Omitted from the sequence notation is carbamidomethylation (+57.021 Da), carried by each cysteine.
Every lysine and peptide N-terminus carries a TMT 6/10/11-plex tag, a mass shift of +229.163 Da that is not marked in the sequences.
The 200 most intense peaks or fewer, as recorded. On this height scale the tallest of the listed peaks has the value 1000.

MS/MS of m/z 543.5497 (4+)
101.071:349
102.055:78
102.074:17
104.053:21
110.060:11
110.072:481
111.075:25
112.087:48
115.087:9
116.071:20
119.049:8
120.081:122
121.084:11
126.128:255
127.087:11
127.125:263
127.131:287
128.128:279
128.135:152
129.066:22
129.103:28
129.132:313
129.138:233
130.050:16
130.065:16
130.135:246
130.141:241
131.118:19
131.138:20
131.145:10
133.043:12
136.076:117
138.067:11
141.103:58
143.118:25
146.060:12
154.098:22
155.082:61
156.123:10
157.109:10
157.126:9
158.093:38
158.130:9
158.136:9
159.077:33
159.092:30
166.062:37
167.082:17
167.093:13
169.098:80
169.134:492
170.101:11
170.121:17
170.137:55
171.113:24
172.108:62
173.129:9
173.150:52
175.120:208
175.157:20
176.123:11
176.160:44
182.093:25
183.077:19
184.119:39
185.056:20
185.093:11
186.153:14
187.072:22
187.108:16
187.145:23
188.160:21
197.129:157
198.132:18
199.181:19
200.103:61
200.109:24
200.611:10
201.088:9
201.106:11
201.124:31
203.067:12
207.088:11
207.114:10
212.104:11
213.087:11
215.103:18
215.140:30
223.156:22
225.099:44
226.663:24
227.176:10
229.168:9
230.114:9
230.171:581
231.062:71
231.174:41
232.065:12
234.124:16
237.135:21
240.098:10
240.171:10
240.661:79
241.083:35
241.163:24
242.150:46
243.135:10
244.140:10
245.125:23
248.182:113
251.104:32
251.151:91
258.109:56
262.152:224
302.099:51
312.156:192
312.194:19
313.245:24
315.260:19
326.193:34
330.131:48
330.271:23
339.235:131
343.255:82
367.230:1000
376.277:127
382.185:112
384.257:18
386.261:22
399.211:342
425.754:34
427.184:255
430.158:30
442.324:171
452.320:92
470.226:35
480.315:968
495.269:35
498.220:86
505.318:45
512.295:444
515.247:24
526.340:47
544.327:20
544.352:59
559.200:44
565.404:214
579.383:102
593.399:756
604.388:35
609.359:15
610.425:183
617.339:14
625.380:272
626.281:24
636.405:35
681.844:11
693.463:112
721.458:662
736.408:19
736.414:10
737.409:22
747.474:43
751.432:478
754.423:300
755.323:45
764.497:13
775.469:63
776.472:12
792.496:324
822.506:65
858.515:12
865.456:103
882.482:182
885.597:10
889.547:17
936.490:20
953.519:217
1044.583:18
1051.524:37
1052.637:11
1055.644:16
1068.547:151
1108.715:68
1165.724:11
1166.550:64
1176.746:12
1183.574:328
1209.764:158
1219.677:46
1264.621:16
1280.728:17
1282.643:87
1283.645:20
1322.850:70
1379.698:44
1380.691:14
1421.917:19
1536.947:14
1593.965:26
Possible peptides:
* HLLQAPVDDAQEILHSR (near certain)
Formula: C92[13C]4H156N27[15N]O29 | Calculated monoisotopic mass: 2170.1698 Da | Backbone bonds with an ion: 16 of 16 | Taxon: Homo sapiens | Stretches of unproven order: none
Fragment annotation:
367.230  b1
480.315  b2
593.399  b3
721.458  b4
230.171  whole tag
169.134  int(PV-CO)
110.072  immonium H
512.295  y4
101.071  immonium Q
399.211  y3
1183.574  y10
792.496  b5
129.132  reporter ion
754.423  y6
127.131  reporter ion
128.128  reporter ion
625.380  y5
127.125  reporter ion
126.128  reporter ion
427.184  int(PVDD)
130.135  reporter ion
130.141  reporter ion
129.138  reporter ion
262.152  y2
953.519  y8
565.404  a3
175.120  y1
312.156  int(PVD)
882.482  y7
197.129  int(PV)
128.135  reporter ion
1068.547  y9
339.235  a1
382.185  y3-NH3
693.463  a4
865.456  y7-NH3
452.320  a2
251.151  int(LH)
1282.643  y11
498.220  int(PVDDA)
169.098  int(AP)
240.661  b2++
102.055  immonium E
231.062  int(DD)
1166.550  y10-NH3
775.469  b5-NH3
172.108  int(QA-CO)
200.103  int(QA)
141.103  int(AP-CO)
258.109  int(QE)
170.137  int(PV-CO) isotope
302.099  int(DDA)
330.131  int(VDD)
112.087  immonium R-NH3
242.150  int(LQ)
1379.698  y12
225.099  int(HS)
231.174  whole tag isotope
184.119  b1++
158.093  y1-NH3
1051.524  y9-NH3
495.269  y4-NH3
159.077  int(DA-CO)
430.158  int(DDAQ)
215.140  int(EI-CO)
111.075  immonium H isotope
241.163  b2++ isotope
200.109  y3++
626.281  int(PVDDAQ)
245.125  y2-NH3
223.156  int(LH-CO)
187.072  int(DA)
936.490  y8-NH3
1283.645  y11 isotope
131.138  reporter ion
199.181  int(LL-CO)
198.132  int(PV) isotope
215.103  int(VD)
889.547  b6
102.074  immonium Q isotope
187.108  int(VD-CO)
1264.621  y11-H2O
1380.691  y12 isotope
764.497  a5
232.065  int(DD) isotope
776.472  b5-NH3 isotope
203.067  int(DD-CO)
681.844  y12-NH3++
170.101  int(AP) isotope
176.123  y1 isotope
207.088  int(HS-H2O)
736.414  y6-H2O
157.109  y1-H2O
200.611  y3++ isotope
240.098  int(QE-H2O)
243.135  int(EI)
227.176  int(LL)
244.140  y2-H2O
131.145  reporter ion
230.114  int(QE-CO)

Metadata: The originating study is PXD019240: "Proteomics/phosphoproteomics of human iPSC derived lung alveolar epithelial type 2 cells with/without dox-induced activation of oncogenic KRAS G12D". This sample is of Homo sapiens origin. Recorded for this sample: strain: iPSC line with NKX2-1 GFP and SFTPC tdTomato reporters; material: iPSC-derived alveolar epithelial type 2 cells; genotype: doxycycline-inducible KRAS G12D in AAVS1; extract: whole proteome; tmt mix: doxycycline vs vehicle. Proteolysis was carried out with trypsin. Instrument: Q Exactive HF-X. Note that fragments of known charge are reported as if singly charged.